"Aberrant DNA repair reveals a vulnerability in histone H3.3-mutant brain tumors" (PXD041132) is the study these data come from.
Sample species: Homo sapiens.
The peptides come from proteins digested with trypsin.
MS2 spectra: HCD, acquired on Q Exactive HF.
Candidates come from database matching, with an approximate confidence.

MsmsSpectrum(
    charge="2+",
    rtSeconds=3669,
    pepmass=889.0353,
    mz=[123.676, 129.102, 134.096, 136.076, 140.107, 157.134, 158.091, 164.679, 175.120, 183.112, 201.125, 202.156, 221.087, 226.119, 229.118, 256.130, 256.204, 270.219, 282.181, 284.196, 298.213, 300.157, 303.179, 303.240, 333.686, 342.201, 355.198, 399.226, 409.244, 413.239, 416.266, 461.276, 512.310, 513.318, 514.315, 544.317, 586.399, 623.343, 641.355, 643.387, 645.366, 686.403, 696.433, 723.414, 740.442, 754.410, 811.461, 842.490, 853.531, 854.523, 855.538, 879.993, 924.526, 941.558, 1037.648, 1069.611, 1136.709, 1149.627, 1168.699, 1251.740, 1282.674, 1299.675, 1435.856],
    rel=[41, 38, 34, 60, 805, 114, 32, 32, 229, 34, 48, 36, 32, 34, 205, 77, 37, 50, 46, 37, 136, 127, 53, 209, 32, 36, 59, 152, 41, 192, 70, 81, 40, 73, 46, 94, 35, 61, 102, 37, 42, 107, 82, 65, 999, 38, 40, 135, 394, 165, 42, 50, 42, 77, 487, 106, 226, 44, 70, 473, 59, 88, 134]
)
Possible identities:
1) VEIK[Propionyl]DVK[Propionyl]LPVQLQR | 90%
PTMs: propionylation on K4 and propionylation on K7
Formula: C81H141N21O23
Theoretical neutral mass: 1776.0509 Da
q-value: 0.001
Protein's organism: Homo sapiens
Annotated peaks: 158.091 = y1-17 | 175.120 = y1 | 201.125 = a2 | 229.118 = b2 | 256.204 = int(VK[Propionyl]-28) | 270.219 = int(IK[Propionyl]-28) | 284.196 = int(VK[Propionyl]) | 298.213 = int(IK[Propionyl]) | 300.157 = int(K[Propionyl]D) | 303.179 = y2 | 342.201 = b3 | 399.226 = int(K[Propionyl]DV) | 413.239 = int(IK[Propionyl]D) | 416.266 = y3 | 512.310 = int(IK[Propionyl]DV) | 544.317 = y4 | 623.343 = b5-18 | 641.355 = b5 | 643.387 = y5 | 723.414 = y6-17 | 740.442 = y6 | 853.531 = y7 | 924.526 = b7 | 1037.648 = y8 | 1136.709 = y9 | 1251.740 = y10 | 1435.856 = y11